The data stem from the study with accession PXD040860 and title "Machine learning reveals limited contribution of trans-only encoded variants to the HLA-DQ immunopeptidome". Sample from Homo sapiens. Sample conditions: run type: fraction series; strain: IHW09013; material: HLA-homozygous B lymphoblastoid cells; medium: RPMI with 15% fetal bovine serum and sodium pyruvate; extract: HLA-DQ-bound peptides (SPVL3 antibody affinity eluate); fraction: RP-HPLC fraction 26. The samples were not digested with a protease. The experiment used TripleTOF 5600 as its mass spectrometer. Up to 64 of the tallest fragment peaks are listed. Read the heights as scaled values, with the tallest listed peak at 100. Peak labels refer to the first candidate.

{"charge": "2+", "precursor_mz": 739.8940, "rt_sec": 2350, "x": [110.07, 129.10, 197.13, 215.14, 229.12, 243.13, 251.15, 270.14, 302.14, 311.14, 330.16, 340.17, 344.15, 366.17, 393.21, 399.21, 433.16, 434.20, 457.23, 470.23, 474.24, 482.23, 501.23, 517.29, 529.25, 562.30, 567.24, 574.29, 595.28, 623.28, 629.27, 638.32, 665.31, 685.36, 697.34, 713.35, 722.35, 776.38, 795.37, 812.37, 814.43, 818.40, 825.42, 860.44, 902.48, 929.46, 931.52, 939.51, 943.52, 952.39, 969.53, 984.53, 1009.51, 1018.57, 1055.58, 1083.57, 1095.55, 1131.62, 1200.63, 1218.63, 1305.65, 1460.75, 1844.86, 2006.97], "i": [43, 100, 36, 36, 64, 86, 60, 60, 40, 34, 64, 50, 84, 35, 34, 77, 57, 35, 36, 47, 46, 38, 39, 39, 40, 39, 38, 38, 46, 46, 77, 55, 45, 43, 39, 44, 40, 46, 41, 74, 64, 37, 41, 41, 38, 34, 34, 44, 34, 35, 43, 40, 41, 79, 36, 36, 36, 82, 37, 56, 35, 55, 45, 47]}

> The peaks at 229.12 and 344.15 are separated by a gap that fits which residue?
The residue matching the gap of 115.03 is aspartate (D), residue mass 115.03.

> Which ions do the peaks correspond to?
229.12 = b2, 344.15 = b3, 457.23 = b4, 713.35 = b7, 860.44 = b8, 931.52 = b9, 1131.62 = b11, 1218.63 = b12, 243.13 = y2-H2O, 330.16 = y3-H2O, 1200.63 = b12-H2O

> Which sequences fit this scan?
LDDLKGAFASLSEL [0.99]